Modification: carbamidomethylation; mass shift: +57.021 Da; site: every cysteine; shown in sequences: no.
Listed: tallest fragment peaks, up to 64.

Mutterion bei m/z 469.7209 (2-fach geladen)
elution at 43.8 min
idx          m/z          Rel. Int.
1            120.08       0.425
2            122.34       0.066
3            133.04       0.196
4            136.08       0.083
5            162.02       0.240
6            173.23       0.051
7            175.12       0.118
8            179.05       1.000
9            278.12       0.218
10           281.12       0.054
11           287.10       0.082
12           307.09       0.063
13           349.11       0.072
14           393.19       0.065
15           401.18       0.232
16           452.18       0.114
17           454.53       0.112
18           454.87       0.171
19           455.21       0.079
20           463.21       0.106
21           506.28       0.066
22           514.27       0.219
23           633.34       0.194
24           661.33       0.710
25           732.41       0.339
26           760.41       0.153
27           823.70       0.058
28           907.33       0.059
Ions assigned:
* 179.05 = y1 +C
* 278.12 = y2 +V
* 401.18 = b3 +RED
* 514.27 = b4 +I
* 661.33 = b5 +F
* 760.41 = b6 +V
* 633.34 = a5
* 732.41 = a6
* 120.08 = immonium F
* 133.04 = immonium C(cam)
Best hit: REDIFVC [95%]
PTMs: only the fixed ones
Precursor mass error: -5.9 ppm
Cleavages seen: 4 of 6
Protein's organism: Aspergillus oryzae
Measured neutral mass: 937.427 Da
Termini: one end was not made by the enzyme
Order not shown by the fragments: R1-D3

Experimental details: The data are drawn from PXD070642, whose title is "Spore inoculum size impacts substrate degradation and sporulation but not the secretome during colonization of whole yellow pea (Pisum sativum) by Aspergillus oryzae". The study's record names Lathyrus oleraceus and Aspergillus oryzae RIB40. Recorded for this sample: material: aqueous extract of colonized pea; time: 7 days; medium: whole yellow pea (solid-state fermentation). Proteins were digested with trypsin. The data come from Orbitrap Exploris 480.